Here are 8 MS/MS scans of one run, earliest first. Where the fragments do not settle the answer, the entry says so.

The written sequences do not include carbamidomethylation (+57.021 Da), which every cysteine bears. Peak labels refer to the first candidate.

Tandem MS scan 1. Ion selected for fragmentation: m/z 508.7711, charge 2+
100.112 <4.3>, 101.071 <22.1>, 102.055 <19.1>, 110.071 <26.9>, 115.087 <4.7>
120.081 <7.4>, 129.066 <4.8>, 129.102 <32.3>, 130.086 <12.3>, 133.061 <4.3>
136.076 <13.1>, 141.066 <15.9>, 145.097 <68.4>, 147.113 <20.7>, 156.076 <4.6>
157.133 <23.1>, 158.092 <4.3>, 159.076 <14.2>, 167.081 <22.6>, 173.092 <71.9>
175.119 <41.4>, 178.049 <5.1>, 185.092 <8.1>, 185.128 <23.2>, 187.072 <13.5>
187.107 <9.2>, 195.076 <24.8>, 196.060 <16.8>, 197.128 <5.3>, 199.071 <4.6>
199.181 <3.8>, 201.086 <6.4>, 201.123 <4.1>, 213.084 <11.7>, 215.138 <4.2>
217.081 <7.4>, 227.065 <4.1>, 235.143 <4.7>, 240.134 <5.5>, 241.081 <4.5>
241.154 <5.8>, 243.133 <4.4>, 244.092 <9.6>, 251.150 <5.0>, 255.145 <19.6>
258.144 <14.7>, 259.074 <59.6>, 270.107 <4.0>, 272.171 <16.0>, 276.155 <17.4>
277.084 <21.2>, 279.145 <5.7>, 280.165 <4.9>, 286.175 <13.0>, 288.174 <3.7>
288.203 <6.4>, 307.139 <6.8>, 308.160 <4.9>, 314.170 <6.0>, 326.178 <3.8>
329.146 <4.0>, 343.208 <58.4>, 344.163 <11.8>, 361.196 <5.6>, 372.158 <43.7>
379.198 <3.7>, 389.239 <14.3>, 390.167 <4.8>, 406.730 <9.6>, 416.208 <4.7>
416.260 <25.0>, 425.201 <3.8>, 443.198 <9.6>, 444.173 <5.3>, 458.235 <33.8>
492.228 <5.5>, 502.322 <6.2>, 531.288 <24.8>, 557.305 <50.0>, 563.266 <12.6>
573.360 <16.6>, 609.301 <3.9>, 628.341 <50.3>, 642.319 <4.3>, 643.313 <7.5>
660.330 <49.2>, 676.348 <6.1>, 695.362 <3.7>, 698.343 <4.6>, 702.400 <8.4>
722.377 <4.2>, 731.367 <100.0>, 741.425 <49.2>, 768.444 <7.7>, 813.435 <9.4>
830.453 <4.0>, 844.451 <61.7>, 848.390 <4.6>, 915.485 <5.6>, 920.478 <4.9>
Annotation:
y1 +R: 175.119
y2 +L: 288.203
y3 +Q: 416.260
y4 +D: 531.288
y5 +E: 660.330
y6 +A: 731.367
y7 +L: 844.451
y8 +A: 915.485
b2 +TA: 173.092
b3 +L: 286.175
y1-17: 158.092
y5-18: 642.319
a2: 145.097
internal LAE: 314.170
internal AEDQ: 444.173
immonium Q: 101.071
immonium E: 102.055
Best hit: TALAEDQLR - firm, 99%
PTMs: none | Chemical formula: C42H73N13O16 | From protein: GRIP and coiled-coil domain-containing protein 1 (GCC1, Q96CN9) | Residues the ladder does not order: none
Probably co-isolated: EM[+15.9949]LAVDAPR, charge 2, m/z 509.26; its peaks: y2 272.171, b2 277.084, y3 343.208, b3 390.167, y4 458.235, y5 557.305, y6 628.341, y7 741.425

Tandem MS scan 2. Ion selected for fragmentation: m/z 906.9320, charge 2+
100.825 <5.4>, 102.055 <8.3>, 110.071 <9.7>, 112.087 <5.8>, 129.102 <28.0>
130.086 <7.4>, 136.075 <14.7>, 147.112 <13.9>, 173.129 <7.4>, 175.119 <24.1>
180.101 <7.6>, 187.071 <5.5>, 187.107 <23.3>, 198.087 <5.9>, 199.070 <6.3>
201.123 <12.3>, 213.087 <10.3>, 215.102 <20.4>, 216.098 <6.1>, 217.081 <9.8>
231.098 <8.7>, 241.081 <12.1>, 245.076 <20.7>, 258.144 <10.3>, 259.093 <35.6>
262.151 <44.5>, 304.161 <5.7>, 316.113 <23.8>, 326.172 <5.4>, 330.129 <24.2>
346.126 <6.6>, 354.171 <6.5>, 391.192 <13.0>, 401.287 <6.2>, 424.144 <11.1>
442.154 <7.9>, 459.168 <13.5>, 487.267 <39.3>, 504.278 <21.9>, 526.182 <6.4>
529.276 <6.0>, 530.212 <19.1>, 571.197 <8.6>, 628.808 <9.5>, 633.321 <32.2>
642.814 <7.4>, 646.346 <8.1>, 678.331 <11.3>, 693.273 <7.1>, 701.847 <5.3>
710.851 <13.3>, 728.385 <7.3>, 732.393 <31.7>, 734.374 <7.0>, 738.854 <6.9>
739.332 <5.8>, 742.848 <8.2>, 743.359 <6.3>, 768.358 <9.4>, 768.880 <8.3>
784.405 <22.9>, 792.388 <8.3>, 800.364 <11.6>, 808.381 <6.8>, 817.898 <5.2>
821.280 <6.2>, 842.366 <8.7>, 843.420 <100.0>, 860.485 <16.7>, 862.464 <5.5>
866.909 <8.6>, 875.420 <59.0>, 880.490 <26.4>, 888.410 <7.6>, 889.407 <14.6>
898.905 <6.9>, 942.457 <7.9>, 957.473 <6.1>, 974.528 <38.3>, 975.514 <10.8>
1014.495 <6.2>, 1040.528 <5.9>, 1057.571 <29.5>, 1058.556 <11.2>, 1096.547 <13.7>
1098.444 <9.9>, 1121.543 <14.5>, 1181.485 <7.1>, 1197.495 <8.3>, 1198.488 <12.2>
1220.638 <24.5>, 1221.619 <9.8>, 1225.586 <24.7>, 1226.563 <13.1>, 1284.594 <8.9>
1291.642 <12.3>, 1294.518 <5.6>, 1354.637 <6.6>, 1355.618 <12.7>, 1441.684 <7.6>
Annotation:
y1 +K: 147.112
y8: 880.490
y10 +SE: 1096.547
y11 +E: 1225.586
y12 +E: 1354.637
y13 +S: 1441.684
b2 +EE: 259.093
y1-18: 129.102
y1-17: 130.086
y2-18: 258.144
y8-18: 862.464
y14-18^2+: 768.880
b2-18: 241.081
b3-18: 354.171
a1: 102.055
a2: 231.098
immonium H: 110.071
Best hit: EEISEESEPHGSLLEK - good, 90%
PTMs: none | Chemical formula: C76H121N19O32 | From protein: Zinc finger protein 3 homolog (ZFP3, Q96NJ6) | Residues the ladder does not order: S7-E8, P9-E15
Probably co-isolated: DVDEAYM[+15.9949]NKVELESR, charge 2, m/z 907.42; its peaks: y1 175.119, b2 215.102, y2 262.151, b3 330.129, y3 391.192, b4 459.168, y4 504.278, b5 530.212, y5 633.321, b6 693.273, y7 860.485, y8 974.528

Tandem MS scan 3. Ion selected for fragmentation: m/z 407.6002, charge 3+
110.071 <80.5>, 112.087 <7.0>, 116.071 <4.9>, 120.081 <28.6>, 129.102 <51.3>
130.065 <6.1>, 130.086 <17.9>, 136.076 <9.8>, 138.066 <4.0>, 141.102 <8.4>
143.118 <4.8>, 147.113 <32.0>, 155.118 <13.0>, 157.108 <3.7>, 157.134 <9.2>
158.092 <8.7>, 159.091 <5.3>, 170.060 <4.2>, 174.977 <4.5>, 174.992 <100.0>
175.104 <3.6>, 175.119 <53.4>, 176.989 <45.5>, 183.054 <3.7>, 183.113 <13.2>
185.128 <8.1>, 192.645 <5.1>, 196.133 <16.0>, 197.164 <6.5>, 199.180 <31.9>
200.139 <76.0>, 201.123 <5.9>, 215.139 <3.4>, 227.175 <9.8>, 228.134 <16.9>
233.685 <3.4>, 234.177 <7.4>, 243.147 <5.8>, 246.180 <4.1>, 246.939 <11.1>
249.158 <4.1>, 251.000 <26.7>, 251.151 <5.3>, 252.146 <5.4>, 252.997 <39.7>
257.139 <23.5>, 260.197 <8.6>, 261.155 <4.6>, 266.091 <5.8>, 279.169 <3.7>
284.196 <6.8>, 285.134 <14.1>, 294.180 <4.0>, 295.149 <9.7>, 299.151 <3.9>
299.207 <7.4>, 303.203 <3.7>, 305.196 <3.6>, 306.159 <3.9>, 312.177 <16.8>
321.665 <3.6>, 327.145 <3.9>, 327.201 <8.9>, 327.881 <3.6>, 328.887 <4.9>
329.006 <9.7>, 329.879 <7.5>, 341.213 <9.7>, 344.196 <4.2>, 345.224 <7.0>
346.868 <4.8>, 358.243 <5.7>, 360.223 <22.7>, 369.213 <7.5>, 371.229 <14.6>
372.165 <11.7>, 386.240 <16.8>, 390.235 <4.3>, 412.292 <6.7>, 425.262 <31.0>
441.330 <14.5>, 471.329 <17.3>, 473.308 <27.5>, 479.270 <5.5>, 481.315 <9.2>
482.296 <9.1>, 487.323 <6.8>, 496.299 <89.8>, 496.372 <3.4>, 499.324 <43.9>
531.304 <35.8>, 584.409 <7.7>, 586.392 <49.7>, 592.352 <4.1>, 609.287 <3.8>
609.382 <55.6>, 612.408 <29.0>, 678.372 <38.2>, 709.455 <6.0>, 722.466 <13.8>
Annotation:
y1 +R: 175.119
y2 +H: 312.177
y3 +I: 425.262
y4 +A: 496.299
y5 +I: 609.382
y5^2+: 305.196
y6 +I: 722.466
b4: 386.240
b5 +I: 499.324
b6 +I: 612.408
y1-18: 157.108
y1-17: 158.092
y2-17: 295.149
y4-17: 479.270
y5-17: 592.352
b4-17: 369.213
b5-18: 481.315
b5-17: 482.296
a4: 358.243
a5: 471.329
a6: 584.409
internal GII: 284.196
internal SGII: 371.229
immonium H: 110.071
immonium R-17: 112.087
Best hit: KSGIIIIAIHR - firm, 99%
PTMs: none | Chemical formula: C56H101N17O13 | From protein: Metalloreductase STEAP4 (STEAP4, Q687X5) | Residues the ladder does not order: K1-I4

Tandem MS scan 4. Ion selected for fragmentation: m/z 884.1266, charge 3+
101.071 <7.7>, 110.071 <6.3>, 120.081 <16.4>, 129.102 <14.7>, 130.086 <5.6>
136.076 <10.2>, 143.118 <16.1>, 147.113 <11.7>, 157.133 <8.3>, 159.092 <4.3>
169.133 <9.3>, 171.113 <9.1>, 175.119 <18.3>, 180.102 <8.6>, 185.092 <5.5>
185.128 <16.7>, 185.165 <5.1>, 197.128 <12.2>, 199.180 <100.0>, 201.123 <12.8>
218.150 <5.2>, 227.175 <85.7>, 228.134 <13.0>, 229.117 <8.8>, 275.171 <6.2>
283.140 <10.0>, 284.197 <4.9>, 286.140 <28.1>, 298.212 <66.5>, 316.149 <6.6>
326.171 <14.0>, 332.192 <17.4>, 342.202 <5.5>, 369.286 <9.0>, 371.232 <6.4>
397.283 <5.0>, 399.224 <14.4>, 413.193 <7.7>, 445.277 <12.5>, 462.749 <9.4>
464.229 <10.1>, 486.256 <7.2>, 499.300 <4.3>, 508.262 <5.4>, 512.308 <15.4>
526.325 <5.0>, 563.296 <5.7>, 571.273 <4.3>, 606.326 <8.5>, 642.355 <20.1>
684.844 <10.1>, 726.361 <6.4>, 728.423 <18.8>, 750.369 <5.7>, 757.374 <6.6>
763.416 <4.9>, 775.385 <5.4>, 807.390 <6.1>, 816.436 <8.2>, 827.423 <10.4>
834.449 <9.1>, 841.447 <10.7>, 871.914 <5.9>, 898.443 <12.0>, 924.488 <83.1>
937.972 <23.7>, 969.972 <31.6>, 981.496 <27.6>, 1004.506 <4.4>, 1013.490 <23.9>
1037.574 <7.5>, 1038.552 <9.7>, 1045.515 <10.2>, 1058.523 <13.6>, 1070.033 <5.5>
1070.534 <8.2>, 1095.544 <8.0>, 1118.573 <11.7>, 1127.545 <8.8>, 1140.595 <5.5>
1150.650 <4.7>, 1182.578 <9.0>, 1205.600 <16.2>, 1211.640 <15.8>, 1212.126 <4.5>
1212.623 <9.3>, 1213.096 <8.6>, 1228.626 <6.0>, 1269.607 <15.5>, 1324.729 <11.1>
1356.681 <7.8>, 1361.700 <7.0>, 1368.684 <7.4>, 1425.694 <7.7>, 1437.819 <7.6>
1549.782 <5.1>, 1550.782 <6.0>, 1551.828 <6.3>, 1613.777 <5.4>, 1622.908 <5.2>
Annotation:
y1 +R: 175.119
y4 +AAM[+15.9949]: 464.229
y5 +V: 563.296
y6 +Y: 726.361
y8 +AT: 898.443
y9 +F: 1045.515
y10 +H: 1182.578
y11 +S: 1269.607
y12 +V: 1368.684
y12^2+: 684.844
y13 +G: 1425.694
y15 +ST: 1613.777
y15^2+: 807.390
y16^2+ +E: 871.914
y18^2+ +PV: 969.972
y19^2+ +S: 1013.490
y20^2+ +I: 1070.033
y21^2+ +D: 1127.545
b2 +LI: 227.175
b3 +A: 298.212
b4 +V: 397.283
b5 +D: 512.308
y5-64: 499.300
y8-64: 834.449
y10-64: 1118.573
y11-64: 1205.600
y13-64: 1361.700
y15-64: 1549.782
y18-64^2+: 937.972
y19-64^2+: 981.496
y21-64^2+: 1095.544
a2: 199.180
a4: 369.286
internal AV-28: 143.118
internal PV-28: 169.133
internal AV: 171.113
internal SP: 185.092
internal PV: 197.128
internal IS: 201.123
internal DI: 229.117
internal IAV: 284.197
internal AVD: 286.140
internal DIS: 316.149
internal PVE: 326.171
internal IAVD: 399.224
internal PVESTG: 571.273
immonium H: 110.071
immonium F: 120.081
immonium Y: 136.076
y20^2+ isotope: 1070.534
y15-64 isotope: 1550.782
Best hit: LIAVDISPVESTGVSHFATYVAAM[+15.9949]R - firm, 99%
PTMs: oxidation on M24 | Chemical formula: C118H188N30O37S | From protein: sn-1-specific diacylglycerol lipase ABHD11 (ABHD11, Q8NFV4) | Residues the ladder does not order: P8-V9, S11-T12, A18-T19, A22-M24
Probably co-isolated: ALESPERPFLAILGGAK, charge 2, m/z 885.00; its peaks: y1 147.113, b2 185.128, y2 218.150, y3 275.171, y4 332.192, y5 445.277, b11 1211.640, b12 1324.729, b13 1437.819

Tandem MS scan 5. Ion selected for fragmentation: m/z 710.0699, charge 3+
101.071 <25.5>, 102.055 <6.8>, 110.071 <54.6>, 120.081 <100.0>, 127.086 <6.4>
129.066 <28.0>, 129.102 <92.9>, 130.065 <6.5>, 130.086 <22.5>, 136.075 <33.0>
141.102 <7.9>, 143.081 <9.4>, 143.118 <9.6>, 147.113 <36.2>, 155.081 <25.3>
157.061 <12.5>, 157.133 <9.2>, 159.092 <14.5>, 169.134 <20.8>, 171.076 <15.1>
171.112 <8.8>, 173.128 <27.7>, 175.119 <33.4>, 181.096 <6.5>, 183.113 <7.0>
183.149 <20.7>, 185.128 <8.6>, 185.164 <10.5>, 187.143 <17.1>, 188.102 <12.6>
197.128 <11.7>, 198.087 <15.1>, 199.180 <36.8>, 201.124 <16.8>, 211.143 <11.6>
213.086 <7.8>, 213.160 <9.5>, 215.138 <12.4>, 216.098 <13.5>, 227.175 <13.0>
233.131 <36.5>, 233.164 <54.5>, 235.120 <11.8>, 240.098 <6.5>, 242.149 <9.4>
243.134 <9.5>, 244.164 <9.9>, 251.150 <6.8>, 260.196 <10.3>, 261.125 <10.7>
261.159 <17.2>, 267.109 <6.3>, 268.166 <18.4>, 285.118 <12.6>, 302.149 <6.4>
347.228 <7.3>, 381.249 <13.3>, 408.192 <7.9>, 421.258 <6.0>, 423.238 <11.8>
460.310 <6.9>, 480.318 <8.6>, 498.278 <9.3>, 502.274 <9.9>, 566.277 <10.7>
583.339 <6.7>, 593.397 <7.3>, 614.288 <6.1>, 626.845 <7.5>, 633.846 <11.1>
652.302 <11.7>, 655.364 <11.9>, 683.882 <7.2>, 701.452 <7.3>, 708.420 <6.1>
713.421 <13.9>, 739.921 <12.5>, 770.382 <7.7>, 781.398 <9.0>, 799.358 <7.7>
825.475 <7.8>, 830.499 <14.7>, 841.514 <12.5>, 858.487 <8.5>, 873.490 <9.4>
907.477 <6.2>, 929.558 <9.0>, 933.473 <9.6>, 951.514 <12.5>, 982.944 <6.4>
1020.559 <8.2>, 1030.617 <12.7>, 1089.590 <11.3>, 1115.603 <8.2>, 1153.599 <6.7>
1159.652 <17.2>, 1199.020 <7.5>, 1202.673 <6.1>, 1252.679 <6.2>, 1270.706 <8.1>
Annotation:
y1 +K: 147.113
y7: 907.477
y8 +I: 1020.559
y10 +HL: 1270.706
b8: 858.487
b9^2+ +H: 498.278
y1-18: 129.102
y1-17: 130.086
y8-17^2+: 502.274
y10-18: 1252.679
y10-18^2+: 626.845
b2-17: 211.143
immonium Q: 101.071
immonium E: 102.055
immonium H: 110.071
immonium Y: 136.075
Best hit: KVITESTVHLIQLLENYK - tentative, 60%

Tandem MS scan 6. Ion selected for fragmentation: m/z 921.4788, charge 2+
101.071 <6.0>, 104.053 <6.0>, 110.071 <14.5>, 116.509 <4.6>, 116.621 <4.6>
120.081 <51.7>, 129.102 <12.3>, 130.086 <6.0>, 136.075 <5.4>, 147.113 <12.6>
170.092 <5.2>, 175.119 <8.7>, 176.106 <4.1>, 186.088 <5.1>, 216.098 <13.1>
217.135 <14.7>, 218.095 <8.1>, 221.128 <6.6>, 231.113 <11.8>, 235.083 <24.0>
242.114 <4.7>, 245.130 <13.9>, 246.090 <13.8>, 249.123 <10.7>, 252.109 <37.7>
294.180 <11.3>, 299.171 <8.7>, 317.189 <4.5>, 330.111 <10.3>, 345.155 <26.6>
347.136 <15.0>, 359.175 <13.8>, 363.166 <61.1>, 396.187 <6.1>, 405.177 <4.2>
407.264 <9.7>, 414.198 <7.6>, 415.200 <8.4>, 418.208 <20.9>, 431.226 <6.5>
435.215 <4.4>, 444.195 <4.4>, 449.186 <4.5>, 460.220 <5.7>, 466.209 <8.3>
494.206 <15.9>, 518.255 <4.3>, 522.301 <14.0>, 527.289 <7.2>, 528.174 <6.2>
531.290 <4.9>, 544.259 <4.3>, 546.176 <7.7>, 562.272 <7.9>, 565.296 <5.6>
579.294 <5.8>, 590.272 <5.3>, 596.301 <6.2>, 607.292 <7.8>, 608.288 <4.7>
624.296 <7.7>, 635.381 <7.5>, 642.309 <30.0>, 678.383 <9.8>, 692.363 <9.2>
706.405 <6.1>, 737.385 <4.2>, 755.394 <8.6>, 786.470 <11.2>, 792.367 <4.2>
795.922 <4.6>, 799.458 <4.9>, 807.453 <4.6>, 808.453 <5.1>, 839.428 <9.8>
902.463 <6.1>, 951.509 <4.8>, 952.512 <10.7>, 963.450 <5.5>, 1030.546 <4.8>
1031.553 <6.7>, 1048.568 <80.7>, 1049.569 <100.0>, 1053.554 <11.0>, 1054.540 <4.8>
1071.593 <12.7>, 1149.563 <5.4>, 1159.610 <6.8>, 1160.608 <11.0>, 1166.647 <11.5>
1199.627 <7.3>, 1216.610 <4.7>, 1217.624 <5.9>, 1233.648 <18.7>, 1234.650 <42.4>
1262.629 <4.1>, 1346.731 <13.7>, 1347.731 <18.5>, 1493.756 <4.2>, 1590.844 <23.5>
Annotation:
y1 +R: 175.119
y3 +AA: 317.189
y7: 786.470
y10 +GLD: 1071.593
y12 +FQ: 1346.731
y14 +PF: 1590.844
y14^2+: 795.922
b2 +NH: 252.109
y10-18^2+: 527.289
b2-17: 235.083
immonium Q: 101.071
immonium H: 110.071
immonium F: 120.081
y12 isotope: 1347.731
Best hit: NHPFFQGLDWVALAAR - good, 90%
PTMs: none | Chemical formula: C87H124N24O21 | From protein: Ribosomal protein S6 kinase alpha-4 (RPS6KA4, O75676) | Residues the ladder does not order: N1-H2, P3-F4, F5-Q6, G7-D9, W10-L13

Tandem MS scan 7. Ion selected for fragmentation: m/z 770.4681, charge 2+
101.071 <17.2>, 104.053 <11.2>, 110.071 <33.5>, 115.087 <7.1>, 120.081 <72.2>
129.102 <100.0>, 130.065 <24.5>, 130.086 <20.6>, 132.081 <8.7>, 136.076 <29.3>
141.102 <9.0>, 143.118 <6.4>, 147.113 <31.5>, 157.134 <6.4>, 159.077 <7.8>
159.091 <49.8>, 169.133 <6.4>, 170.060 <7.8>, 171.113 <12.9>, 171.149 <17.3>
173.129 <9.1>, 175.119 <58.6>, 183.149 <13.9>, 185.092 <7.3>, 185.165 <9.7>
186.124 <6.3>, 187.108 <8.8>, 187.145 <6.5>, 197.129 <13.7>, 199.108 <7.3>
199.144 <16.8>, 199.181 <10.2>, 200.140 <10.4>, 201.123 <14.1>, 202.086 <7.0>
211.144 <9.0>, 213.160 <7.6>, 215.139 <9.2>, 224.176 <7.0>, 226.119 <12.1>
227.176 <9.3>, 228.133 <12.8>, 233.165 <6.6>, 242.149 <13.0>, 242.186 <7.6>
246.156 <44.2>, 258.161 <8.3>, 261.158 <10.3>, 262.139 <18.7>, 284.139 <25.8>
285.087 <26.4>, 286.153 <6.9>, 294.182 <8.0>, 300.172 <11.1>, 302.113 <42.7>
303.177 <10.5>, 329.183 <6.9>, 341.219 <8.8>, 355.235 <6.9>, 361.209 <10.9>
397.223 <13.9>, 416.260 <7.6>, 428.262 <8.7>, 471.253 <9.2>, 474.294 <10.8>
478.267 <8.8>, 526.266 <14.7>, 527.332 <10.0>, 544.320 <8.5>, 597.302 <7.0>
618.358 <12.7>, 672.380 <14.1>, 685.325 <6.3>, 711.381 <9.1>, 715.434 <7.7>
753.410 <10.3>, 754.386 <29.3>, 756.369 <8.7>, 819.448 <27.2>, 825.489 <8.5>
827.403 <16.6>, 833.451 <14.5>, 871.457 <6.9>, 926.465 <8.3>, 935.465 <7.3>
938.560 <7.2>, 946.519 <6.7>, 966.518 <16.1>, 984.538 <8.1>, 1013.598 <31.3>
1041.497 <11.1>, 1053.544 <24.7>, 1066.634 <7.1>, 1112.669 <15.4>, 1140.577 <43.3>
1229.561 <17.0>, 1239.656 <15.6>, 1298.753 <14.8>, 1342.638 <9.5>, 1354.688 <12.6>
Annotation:
y1 +K: 147.113
y2 +D: 262.139
y3 +V: 361.209
y4 +L: 474.294
y6 +LQ: 715.434
y9 +GQL: 1013.598
y10 +V: 1112.669
y11 +W: 1298.753
b2 +KL: 242.186
b3 +W: 428.262
b4 +V: 527.332
b7 +GQL: 825.489
b9 +LQ: 1066.634
y1-18: 129.102
y1-17: 130.086
y8-18: 938.560
b2-18: 224.176
immonium Q: 101.071
immonium W: 159.091
Best hit: KLWVGQLLQLVDK - firm, 99%
PTMs: none | Chemical formula: C73H122N18O18 | From protein: [F-actin]-monooxygenase MICAL1 (MICAL1, Q8TDZ2) | Residues the ladder does not order: K1-L2, G5-L7, L8-Q9

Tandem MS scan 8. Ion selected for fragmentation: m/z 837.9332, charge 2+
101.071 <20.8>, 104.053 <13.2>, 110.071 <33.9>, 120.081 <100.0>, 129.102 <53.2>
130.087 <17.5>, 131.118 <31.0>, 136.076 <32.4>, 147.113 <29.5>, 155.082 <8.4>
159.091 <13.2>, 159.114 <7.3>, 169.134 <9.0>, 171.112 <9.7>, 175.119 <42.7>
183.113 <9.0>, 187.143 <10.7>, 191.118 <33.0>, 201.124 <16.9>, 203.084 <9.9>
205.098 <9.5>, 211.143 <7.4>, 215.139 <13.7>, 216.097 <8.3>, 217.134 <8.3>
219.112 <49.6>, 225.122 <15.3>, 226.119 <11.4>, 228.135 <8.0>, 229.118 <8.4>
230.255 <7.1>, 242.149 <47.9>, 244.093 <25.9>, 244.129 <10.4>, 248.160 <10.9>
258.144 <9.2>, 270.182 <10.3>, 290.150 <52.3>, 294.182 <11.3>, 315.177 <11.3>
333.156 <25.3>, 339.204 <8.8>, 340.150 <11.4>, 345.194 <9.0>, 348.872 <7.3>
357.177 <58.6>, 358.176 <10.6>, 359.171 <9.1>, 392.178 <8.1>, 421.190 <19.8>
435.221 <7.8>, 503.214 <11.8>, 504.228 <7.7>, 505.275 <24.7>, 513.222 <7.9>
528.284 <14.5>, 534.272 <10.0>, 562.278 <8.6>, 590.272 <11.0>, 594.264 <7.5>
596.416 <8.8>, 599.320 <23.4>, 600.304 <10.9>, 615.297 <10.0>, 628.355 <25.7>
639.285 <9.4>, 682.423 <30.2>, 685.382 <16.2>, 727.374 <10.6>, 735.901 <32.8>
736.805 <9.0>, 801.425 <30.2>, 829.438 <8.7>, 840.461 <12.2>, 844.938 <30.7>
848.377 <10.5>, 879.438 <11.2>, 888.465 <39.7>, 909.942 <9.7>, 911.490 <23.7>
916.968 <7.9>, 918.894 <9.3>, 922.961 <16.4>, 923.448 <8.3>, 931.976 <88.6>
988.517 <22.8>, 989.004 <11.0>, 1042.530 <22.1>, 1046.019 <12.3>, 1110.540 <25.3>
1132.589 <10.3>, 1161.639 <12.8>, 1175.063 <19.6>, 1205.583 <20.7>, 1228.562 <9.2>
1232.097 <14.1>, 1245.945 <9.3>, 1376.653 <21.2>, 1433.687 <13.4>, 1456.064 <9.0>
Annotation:
y1 +K: 147.113
y2 +F: 294.182
y4 +FS: 528.284
y5 +A: 599.320
y6 +Q: 727.374
y7 +L: 840.461
y8 +A: 911.490
y9 +M: 1042.530
y10 +Y: 1205.583
y12 +DL: 1433.687
b2 +LQ: 242.149
b3 +D: 357.177
y1-18: 129.102
y1-17: 130.087
b2-17: 225.122
b3-17: 340.150
internal DLY: 392.178
immonium Q: 101.071
immonium M: 104.053
immonium F: 120.081
immonium Y: 136.076
Best hit: LQDLYMALQAFSFK - firm, 99%
PTMs: none | Chemical formula: C79H119N17O21S | From protein: ATP-dependent RNA helicase DHX29 (DHX29, Q7Z478) | Residues the ladder does not order: L1-Q2, F11-S12
Probably co-isolated: AFAMIIDKLEEDISSSMTNSTAASRPPVTLR, charge 4, m/z 838.68; its peaks: y1 175.119, b2 219.112, b3 290.150, b4 421.190, b5 534.272, y6 682.423

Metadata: Source species: Homo sapiens. Sample details: strain: VCaP; material: prostate cancer cell line. Protein digestion was performed with trypsin. Spectra were acquired by HCD fragmentation; the instrument was Q Exactive Plus.